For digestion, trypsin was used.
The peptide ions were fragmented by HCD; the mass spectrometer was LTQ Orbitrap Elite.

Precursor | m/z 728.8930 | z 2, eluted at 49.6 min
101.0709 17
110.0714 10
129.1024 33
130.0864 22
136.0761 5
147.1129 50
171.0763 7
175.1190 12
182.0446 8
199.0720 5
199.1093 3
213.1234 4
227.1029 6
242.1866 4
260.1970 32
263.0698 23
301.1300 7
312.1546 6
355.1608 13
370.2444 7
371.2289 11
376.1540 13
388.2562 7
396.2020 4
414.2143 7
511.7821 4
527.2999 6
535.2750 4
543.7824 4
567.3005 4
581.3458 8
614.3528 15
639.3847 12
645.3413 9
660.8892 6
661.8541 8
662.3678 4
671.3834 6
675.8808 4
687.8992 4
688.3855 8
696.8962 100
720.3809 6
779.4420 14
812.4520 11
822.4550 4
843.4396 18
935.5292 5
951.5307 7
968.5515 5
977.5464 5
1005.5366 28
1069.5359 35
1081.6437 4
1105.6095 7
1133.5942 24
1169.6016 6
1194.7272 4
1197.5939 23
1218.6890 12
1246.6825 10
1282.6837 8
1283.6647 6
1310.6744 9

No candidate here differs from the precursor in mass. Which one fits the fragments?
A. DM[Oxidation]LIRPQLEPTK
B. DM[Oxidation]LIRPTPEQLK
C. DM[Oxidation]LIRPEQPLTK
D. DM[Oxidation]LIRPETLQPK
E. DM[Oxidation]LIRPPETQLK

B, namely DM[Oxidation]LIRPTPEQLK. b and y ions with a match: 10 for A, 17 for B, 10 for C, 10 for D and 15 for E.

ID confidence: high, 99%
Fragment assignments: {"immonium Q": 101.0709, "y1-H2O": 129.1024, "y1-NH3": 130.0864, "y1": 147.1129, "b2-CH4SO": 199.0720, "PT internal": 199.1093, "PE internal": 227.1029, "y2-H2O": 242.1866, "y2": 260.1970, "b2": 263.0698, "b3-CH4SO": 312.1546, "PEQ internal": 355.1608, "y3-H2O": 370.2444, "y3-NH3": 371.2289, "b3": 376.1540, "y3": 388.2562, "b9(2+)": 535.2750, "y5": 614.3528, "y11-CH4SO(2+)": 639.3847, "b5": 645.3413, "y11(2+)": 671.3834, "precursor-CH4SO(2+)": 696.8962, "precursor-NH3(2+)": 720.3809, "b7-CH4SO": 779.4420, "y7": 812.4520, "b7": 843.4396, "y8-NH3": 951.5307, "y8": 968.5515, "b9-CH4SO": 1005.5366, "b9": 1069.5359, "y9": 1081.6437, "b10-CH4SO": 1133.5942, "a10": 1169.6016, "y10": 1194.7272, "b10": 1197.5939, "b11-CH4SO": 1246.6825, "a11": 1282.6837, "b11": 1310.6744}